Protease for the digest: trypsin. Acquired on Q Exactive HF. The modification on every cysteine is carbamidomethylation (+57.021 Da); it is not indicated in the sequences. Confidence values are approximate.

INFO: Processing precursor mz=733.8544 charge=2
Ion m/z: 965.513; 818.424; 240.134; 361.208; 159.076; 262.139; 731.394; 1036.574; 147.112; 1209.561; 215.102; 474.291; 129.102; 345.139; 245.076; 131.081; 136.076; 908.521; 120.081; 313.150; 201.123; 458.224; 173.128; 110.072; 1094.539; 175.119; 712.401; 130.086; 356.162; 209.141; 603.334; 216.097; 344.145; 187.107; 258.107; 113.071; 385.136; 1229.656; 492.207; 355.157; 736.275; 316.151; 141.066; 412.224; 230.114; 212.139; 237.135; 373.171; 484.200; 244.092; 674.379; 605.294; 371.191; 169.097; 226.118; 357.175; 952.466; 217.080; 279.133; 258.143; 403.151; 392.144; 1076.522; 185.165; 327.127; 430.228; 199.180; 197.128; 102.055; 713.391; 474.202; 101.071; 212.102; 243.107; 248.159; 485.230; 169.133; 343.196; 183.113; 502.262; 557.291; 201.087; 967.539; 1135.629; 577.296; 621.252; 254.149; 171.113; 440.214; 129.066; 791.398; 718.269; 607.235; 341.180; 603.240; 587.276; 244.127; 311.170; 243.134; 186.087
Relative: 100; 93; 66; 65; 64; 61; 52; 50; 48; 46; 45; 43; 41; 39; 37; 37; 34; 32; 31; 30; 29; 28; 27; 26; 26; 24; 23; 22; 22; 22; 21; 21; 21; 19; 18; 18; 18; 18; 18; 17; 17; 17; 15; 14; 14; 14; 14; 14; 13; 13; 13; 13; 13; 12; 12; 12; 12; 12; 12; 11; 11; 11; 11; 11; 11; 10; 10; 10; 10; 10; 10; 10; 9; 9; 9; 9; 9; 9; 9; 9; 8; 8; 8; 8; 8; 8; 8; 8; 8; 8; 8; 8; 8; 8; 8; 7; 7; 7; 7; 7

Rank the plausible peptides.
GTVDEFSGAEIVDK - 0.99

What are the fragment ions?
- internal GA-CO, 101.071
- Imm-E, 102.055
- Imm-F, 120.081
- internal GA, 129.066
- y1-H2O, 129.102
- y1-NH3, 130.086
- a2, 131.081
- b2-H2O, 141.066
- y1, 147.112
- b2, 159.076
- internal TV-CO, 173.128
- internal TV-H2O, 183.113
- internal VD-CO, 187.107
- internal AE, 201.087
- internal TV, 201.123
- internal VD, 215.102
- internal SGA, 216.097
- internal DE-CO, 217.080
- b3-H2O, 240.134
- internal EI, 243.134
- y2-H2O, 244.127
- internal DE, 245.076
- internal GAE, 258.107
- b3, 258.143
- y2, 262.139
- internal TVD, 316.151
- y3-H2O, 343.196
- internal VDE, 344.145
- internal SGAE, 345.139
- b4-H2O, 355.157
- y3, 361.208
- internal GAEI, 371.191
- b4, 373.171
- internal DEF, 392.144
- y4, 474.291
- b5-H2O, 484.200
- y5, 603.334
- y7, 731.394
- y8, 818.424
- y10-H2O, 1076.522
- y10, 1094.539
- y11, 1209.561

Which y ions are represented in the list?
y1, y2, y3, y4, y5, y7, y8, y10 and y11.